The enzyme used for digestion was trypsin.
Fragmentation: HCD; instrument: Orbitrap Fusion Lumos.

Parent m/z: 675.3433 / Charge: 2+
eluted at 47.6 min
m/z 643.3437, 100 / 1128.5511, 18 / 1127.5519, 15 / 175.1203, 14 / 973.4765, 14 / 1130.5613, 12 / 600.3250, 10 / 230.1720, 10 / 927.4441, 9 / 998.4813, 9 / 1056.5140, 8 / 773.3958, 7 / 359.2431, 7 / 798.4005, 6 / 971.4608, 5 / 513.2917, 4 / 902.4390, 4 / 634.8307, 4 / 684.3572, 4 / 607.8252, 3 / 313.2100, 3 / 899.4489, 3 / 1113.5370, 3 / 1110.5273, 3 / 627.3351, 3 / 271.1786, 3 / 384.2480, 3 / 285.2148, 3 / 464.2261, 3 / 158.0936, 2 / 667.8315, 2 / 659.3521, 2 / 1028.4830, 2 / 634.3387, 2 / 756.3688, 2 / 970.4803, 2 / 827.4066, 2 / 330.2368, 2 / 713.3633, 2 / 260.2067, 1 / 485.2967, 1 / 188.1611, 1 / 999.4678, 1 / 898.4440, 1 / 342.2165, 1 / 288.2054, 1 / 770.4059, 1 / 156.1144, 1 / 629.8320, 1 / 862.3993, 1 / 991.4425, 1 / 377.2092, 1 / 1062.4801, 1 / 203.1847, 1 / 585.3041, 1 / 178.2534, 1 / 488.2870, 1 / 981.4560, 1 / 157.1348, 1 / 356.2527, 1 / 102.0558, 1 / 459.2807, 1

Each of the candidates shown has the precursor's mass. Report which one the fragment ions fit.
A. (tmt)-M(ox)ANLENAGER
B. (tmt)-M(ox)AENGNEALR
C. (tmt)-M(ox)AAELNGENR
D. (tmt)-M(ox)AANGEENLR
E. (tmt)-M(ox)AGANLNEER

The answer is B. Matched b and y ions stand at 4 for A, 12 for B, 4 for C, 6 for D and 4 for E.

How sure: 99%
Ions assigned: 175.12 y1 | 288.21 y2 | 359.24 y3 | 488.29 y4 | 659.35 y6 | 773.40 y7 | 902.44 y8 | 973.48 y9 | 377.21 b1 | 862.40 b6 | 991.44 b7 | 1062.48 b8 | 158.09 y1-NH3 | 271.18 y2-NH3 | 342.22 y3-NH3 | 585.30 y5-NH3 | 756.37 y7-NH3 | 384.25 b2-CH4SO | 513.29 b3-CH4SO | 627.34 b4-CH4SO | 684.36 b5-CH4SO | 798.40 b6-CH4SO | 927.44 b7-CH4SO | 998.48 b8-CH4SO | 643.34 p-CH4SO++ | 102.06 immonium E | 230.17 tag ion